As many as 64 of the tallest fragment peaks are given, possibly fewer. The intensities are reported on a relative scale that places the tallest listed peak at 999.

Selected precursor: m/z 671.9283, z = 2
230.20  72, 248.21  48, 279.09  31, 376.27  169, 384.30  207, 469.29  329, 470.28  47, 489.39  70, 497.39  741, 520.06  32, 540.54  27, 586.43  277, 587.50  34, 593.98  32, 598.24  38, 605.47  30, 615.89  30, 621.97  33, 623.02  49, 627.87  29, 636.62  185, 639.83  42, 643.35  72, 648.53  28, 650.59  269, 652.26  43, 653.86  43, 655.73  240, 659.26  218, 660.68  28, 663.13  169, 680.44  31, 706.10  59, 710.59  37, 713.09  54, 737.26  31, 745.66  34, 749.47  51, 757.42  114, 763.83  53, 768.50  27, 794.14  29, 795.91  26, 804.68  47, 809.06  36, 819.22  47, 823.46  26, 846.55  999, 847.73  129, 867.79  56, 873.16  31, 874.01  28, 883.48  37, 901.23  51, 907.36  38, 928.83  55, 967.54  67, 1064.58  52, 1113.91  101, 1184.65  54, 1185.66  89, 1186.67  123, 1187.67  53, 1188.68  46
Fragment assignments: y1 +K(tmt) = 376.27 | y2 +I = 489.39 | y3 +P = 586.43 | y4 +Y = 749.47 | y5 +P = 846.55 | b2 +(tmt)-PG = 384.30 | b3 +I = 497.39 | b5 +PY = 757.42 | b7 +PI = 967.54 | a3 = 469.29 | prec-H2O(2+) = 663.13 | y3+i = 587.50 | y5+i = 847.73
Top hit: (tmt)-PGIPYPIK(tmt)
Estimated confidence: 0.99
Chemical formula: C60[13C]8H109N11[15N]2O14; Monoisotopic mass: 1341.8426 Da; Mass error: -0.4 ppm; Cleavages seen: 6 of 7; Protein's organism: Homo sapiens; Order not fixed by the main ion series: P1-G2

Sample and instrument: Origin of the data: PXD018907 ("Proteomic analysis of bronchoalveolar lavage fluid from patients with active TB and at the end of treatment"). Source organism: Homo sapiens. Experimental condition: material: bronchoalveolar lavage fluid supernatant; mixed groups: active TB pretreatment and end of treatment in one TMT set; extract: albumin and IgG depleted, C18 StageTip fractionated peptides; fraction: fraction 8. The digestion used trypsin. Tandem mass spectra were obtained on Orbitrap Fusion Lumos by means of CID fragmentation. Fragments were measured at unit resolution, so match them within 0.5 m/z.